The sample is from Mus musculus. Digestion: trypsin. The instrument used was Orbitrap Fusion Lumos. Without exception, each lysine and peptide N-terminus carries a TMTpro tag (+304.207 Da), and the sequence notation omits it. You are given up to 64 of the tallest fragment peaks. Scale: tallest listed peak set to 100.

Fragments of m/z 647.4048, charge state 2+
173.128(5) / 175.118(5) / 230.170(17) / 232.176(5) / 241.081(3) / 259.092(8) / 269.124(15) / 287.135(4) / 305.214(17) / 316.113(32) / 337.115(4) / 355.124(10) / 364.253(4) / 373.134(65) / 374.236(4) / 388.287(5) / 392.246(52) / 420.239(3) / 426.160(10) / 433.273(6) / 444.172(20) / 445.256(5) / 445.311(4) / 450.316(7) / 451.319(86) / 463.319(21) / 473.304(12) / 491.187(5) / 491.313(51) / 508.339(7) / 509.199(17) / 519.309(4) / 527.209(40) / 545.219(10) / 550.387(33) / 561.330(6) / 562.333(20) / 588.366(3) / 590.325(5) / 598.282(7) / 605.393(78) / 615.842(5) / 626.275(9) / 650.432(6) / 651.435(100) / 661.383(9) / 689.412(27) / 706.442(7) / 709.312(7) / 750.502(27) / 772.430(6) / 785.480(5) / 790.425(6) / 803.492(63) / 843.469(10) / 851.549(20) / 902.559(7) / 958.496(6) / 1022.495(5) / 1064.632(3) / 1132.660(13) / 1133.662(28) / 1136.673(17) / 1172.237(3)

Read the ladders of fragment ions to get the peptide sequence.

Precursor at m/z 647.4048 and 2+, hence neutral mass 1292.795 Da.

y series, C-terminal end first, starting from the mass of water plus a proton (19.018):
y1 451.319: +432.301 = K(+304.21)
y2 508.339: +57.020 = G
y3 605.393: +97.054 = P
y4 706.442: +101.049 = T
y5 803.492: +97.050 = P
y6 902.559: +99.067 = V
Spacing between the final y ion and MH+: 391.24 = S with the terminal +304.21

b series read N-terminus first; origin at a proton (1.007):
b1 392.246: +391.239 = S with the terminal +304.21
b2 491.313: +99.067 = V
b3 588.366: +97.053 = P
b4 689.412: +101.046 = T
Remaining mass between the last b ion and MH+ - H2O: 586.38 = residues left unassigned

Matched peptide: SVPTPGK. Calculated mass: 1292.795 Da.

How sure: 0.99
Interpreted peaks: {"tag ion": 305.21, "a1": 364.25, "b1": 392.25, "y1": 451.32, "a2": 463.32, "b2-18": 473.30, "b2": 491.31, "y2": 508.34, "b3": 588.37, "y3": 605.39, "b4": 689.41, "y4": 706.44, "y5-18": 785.48, "y5": 803.49, "y6": 902.56}